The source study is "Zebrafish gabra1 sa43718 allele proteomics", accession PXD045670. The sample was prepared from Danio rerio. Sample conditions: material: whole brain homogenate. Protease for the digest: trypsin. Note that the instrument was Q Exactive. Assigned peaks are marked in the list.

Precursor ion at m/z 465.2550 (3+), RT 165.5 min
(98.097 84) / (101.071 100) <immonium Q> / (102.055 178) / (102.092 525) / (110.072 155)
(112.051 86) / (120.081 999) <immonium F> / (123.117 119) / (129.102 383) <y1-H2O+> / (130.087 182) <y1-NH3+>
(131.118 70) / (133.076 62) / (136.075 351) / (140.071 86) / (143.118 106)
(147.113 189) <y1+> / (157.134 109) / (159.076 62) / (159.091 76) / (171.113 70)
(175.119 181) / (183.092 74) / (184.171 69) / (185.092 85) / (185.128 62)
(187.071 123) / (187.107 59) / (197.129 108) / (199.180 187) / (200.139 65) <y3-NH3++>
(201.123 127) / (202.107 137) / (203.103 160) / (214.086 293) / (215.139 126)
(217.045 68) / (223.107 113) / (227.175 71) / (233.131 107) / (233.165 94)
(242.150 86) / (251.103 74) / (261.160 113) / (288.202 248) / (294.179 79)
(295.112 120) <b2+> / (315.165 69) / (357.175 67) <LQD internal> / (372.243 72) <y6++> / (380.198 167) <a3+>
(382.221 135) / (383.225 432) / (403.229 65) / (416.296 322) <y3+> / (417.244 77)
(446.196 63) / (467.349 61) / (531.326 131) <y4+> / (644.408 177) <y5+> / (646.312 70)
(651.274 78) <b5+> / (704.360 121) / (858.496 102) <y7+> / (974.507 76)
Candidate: FM(ox)LQDVLDLRK - very strong
PTMs: oxidation on M2; Monoisotopic mass: 1392.7435 Da; Explained intensity: 34%; Cleavages seen: 7 of 10; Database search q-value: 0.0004; Protein's organism: Danio rerio; Precursor neutral mass: 1392.743 Da; Stretches of unproven order: F1-M2, L3-Q4, L9-R10